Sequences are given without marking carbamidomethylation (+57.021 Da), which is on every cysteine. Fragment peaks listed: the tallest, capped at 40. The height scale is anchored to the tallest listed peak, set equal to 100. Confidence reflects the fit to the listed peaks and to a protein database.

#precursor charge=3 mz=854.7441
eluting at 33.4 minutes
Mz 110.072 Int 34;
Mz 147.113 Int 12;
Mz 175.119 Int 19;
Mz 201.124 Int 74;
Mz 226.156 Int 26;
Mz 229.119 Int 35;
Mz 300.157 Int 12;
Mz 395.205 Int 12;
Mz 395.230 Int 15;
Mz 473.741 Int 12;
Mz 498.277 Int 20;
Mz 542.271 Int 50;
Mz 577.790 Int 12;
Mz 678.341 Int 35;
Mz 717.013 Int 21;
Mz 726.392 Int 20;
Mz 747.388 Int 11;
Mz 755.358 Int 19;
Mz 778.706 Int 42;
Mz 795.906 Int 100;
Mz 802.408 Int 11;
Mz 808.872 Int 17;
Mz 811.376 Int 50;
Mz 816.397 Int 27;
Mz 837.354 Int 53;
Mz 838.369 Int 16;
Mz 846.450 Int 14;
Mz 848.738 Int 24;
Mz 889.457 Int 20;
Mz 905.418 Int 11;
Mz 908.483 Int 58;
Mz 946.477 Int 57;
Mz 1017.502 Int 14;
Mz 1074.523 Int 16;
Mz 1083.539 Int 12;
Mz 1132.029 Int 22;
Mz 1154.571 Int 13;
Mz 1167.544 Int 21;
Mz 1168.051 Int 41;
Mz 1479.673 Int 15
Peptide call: DIADDGCPKPPEIAHGYVEHSVR (confident)
PTMs: only the fixed ones | Monoisotopic mass: 2561.1969 Da | Cleavages seen: 14 of 22 | Protein match: Haptoglobin (HP, P00738) | Protein positions: 27-49 | Species: Homo sapiens
Explained peaks:
mz,ion
795.906,y14++
201.124,a2
908.483,y16++
946.477,y8
542.271,y9++
778.706,y21+++
1168.051,y21++ iso1
229.119,b2
110.072,imm(H)
816.397,y22+++
226.156,internal PK
848.738,parent-H2O+++
1132.029,y20++
1167.544,y21++
498.277,y4
726.392,y6
889.457,y7
175.119,y1
808.872,b15++
1074.523,y19++
1479.673,b14
1154.571,y10
1083.539,y9
473.741,y8++
300.157,b3
577.790,y10++
747.388,y13++

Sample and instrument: The material is from Homo sapiens. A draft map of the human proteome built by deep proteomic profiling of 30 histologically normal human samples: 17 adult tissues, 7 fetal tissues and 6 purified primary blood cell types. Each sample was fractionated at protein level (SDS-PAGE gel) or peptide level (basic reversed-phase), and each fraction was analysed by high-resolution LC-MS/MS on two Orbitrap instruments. Peptides were fragmented with HCD.